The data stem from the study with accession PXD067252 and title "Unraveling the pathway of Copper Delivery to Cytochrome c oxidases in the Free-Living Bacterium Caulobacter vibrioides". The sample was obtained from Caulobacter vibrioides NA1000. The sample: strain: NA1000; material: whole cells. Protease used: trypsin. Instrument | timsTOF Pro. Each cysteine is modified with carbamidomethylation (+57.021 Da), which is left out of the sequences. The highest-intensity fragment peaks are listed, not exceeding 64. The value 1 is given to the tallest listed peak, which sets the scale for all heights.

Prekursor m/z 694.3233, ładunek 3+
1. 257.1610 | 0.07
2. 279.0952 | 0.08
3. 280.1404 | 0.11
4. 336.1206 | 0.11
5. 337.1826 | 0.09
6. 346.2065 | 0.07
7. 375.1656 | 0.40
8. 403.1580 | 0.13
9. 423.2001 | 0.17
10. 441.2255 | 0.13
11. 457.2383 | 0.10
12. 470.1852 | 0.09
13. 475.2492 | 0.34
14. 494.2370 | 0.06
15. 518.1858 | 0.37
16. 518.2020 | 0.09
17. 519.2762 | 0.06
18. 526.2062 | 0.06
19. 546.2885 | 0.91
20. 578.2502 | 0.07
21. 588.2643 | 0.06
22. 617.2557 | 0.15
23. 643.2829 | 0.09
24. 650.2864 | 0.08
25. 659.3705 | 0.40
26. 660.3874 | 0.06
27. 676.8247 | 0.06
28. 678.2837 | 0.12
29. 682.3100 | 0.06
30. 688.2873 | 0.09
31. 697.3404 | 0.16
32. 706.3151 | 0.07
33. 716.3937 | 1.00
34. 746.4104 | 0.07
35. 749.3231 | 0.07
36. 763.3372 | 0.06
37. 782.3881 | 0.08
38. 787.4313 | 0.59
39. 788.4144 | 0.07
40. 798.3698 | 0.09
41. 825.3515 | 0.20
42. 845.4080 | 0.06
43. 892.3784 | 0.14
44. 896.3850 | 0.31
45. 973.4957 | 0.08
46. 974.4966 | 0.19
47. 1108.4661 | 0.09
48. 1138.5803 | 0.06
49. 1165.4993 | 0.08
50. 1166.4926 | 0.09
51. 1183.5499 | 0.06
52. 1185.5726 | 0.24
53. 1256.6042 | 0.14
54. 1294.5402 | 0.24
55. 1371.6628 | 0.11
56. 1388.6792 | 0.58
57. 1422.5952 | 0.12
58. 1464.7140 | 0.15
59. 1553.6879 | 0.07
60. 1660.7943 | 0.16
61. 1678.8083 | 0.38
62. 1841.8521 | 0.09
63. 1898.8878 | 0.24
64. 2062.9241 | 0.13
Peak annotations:
* 346.2065 = y3
* 475.2492 = y4
* 546.2885 = y5
* 659.3705 = y6
* 716.3937 = y7
* 787.4313 = y8
* 973.4957 = y10
* 1185.5726 = y12
* 1256.6042 = y13
* 697.3404 = y14^2+
* 1464.7140 = y15
* 782.3881 = y16^2+
* 1678.8083 = y17
* 1841.8521 = y18
* 1898.8878 = y19
* 403.1580 = b4
* 518.1858 = b5
* 617.2557 = b6
* 688.2873 = b7
* 825.3515 = b8
* 896.3850 = b9
* 1108.4661 = b11
* 1165.4993 = b12
* 1294.5402 = b13
* 1422.5952 = b15
* 257.1610 = y2-H2O
* 457.2383 = y4-H2O
* 1660.7943 = y17-H2O
* 375.1656 = a4
* 279.0952 = internal YD
* 280.1404 = internal AHA
* 336.1206 = internal GYD
* 423.2001 = internal DVAH
* 470.1852 = internal PDGEA
* 1166.4926 = b12 iso1
First choice: (pyro)-EAGYDVAHAPDGEAGLAEAQK 70%
Precursor neutral mass: 2079.948 Da